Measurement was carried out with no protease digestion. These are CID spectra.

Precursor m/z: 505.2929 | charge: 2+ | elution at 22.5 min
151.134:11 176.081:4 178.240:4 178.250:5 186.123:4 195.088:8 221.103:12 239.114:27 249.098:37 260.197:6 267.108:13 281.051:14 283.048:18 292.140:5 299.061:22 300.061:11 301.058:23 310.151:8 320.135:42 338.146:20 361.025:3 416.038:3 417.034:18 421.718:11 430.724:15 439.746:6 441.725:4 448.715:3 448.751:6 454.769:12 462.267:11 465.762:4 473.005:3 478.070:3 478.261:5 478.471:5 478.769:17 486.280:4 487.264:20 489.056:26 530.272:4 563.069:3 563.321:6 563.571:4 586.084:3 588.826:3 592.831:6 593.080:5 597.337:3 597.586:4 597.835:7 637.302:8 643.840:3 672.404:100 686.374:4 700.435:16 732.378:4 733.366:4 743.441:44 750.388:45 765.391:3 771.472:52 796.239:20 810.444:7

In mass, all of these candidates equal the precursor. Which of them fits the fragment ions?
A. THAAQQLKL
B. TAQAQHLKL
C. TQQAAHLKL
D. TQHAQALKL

A - THAAQQLKL. Matched b and y fragment ions: 9 for A, 5 for B, 5 for C and 5 for D.

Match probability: 99%
Fragment matches: 221.10 b2-H2O+, 239.11 b2+, 260.20 y2+, 292.14 b3-H2O+, 310.15 b3+, 439.75 b8++, 454.77 y8++, 637.30 b6+, 700.44 y6+, 732.38 b7-H2O+, 733.37 b7-NH3+, 750.39 b7+, 771.47 y7+